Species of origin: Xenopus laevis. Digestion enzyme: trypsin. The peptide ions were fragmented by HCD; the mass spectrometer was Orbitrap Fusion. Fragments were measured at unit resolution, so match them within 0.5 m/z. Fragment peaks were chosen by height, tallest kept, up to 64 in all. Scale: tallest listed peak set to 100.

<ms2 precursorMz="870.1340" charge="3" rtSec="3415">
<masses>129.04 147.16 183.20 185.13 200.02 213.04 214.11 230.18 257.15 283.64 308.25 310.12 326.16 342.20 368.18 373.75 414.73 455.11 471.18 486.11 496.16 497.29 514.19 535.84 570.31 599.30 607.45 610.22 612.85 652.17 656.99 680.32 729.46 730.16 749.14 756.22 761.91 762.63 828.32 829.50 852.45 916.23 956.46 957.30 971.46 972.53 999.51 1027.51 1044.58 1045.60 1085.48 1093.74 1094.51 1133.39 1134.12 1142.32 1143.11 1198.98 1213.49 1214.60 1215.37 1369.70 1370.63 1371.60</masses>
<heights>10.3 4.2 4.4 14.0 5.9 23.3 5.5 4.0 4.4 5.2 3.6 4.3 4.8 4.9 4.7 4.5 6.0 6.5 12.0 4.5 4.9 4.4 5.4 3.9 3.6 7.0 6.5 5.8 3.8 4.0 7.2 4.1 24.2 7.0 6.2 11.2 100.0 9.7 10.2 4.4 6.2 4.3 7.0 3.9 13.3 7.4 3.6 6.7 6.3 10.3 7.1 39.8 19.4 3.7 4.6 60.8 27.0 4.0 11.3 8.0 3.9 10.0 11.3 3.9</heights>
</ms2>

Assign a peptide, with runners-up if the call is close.
1. VLLPPGGGSNISFGVGEAQTQQPARK (99%)

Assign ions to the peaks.
129.04 y1-H2O
185.13 a2
213.04 b2
326.16 b3
414.73 y7^2
471.18 y4
514.19 y9^2
599.30 y5
729.46 y22^3
761.91 y23^3
828.32 y7
829.50 y7 13C
956.46 y8
957.30 y8 13C
1027.51 y9
1093.74 y22^2
1142.32 y23^2
1213.49 y11
1214.60 y11 13C
1369.70 y13